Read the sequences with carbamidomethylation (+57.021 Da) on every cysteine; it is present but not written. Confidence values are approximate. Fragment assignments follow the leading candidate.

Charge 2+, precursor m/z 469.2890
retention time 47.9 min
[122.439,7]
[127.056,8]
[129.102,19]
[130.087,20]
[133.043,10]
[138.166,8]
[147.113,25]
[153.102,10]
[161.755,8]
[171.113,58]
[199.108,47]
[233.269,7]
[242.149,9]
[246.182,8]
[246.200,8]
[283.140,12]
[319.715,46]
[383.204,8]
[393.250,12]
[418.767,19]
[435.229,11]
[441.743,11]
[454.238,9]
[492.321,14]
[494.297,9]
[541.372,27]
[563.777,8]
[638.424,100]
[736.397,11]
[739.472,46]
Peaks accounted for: 147.113 (y1 +K), 246.182 (y2 +V), 541.372 (y5 +PVV), 638.424 (y6 +P), 319.715 (y6(2+)), 739.472 (y7 +T), 418.767 (y8(2+) +P), 199.108 (b2 +TP), 129.102 (y1-H2O), 130.087 (y1-NH3), 171.113 (a2), 393.250 (int(PPVV)), 492.321 (int(PPVVV))
Best match: TPTPPVVVK
Confidence in the match: confident, 99%
Modified residues: none | Formula: C44H76N10O12 | Error: -1.0 ppm | Backbone bonds with an ion: 6 of 8 | Source protein: Protein 4.1 homolog isoform X1 (LOC113494423, A0A7E5VJS5) | Position in protein: 2731-2739 | Protein's organism: Trichoplusia ni | Precursor neutral mass: 936.563 Da | Residues the ladder does not order: P5-V7

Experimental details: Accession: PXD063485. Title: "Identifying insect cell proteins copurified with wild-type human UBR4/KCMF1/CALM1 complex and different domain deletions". Material from Trichoplusia ni was analysed. Sample conditions: strain: High Five cells; material: purified recombinant human UBR4/KCMF1/CALM1 complex with copurified insect proteins; extract: HisTrap affinity and size-exclusion purification. The proteins had been digested by trypsin. Instrument and fragmentation method: Orbitrap Exploris 480, HCD.